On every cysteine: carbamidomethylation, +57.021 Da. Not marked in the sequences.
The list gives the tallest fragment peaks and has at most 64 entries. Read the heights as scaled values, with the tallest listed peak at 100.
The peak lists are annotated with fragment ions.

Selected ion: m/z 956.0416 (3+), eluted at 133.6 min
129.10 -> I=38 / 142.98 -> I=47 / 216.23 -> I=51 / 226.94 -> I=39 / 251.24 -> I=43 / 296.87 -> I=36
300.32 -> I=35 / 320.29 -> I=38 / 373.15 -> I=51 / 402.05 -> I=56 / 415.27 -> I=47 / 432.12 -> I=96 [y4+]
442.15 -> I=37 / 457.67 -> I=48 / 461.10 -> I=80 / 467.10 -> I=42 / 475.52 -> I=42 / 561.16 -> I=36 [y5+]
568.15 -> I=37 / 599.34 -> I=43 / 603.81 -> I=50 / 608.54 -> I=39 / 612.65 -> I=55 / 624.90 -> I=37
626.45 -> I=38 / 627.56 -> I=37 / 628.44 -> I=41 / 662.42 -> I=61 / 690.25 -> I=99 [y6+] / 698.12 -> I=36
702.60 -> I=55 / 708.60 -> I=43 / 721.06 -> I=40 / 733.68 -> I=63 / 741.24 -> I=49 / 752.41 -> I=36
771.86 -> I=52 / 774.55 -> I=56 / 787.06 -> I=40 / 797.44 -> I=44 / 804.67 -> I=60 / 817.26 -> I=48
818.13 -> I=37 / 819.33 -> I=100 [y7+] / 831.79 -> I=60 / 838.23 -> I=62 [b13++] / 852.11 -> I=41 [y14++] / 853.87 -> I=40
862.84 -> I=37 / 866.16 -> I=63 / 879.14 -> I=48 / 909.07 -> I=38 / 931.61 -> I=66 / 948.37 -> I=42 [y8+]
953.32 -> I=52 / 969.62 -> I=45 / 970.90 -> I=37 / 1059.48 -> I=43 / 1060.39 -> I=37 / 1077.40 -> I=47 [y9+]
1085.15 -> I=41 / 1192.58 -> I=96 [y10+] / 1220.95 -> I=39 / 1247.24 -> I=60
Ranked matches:
* QDS[Phospho]TS[Phospho]KLEDFFSEDEEEEESGLR | unlikely
* QDST[Phospho]S[Phospho]KLEDFFSEDEEEEESGLR | unlikely
* QDS[Phospho]T[Phospho]SKLEDFFSEDEEEEESGLR | unlikely
* QDS[Phospho]TSKLEDFFS[Phospho]EDEEEEESGLR | unlikely
Neutral mass: 2865.103 Da

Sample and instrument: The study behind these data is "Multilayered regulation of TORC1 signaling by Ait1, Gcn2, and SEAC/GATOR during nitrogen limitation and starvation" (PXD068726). Sample source (organism): Saccharomyces cerevisiae. The peptides come from proteins digested with trypsin. Measured on Orbitrap Fusion Lumos. Fragment tolerance: 0.5 m/z.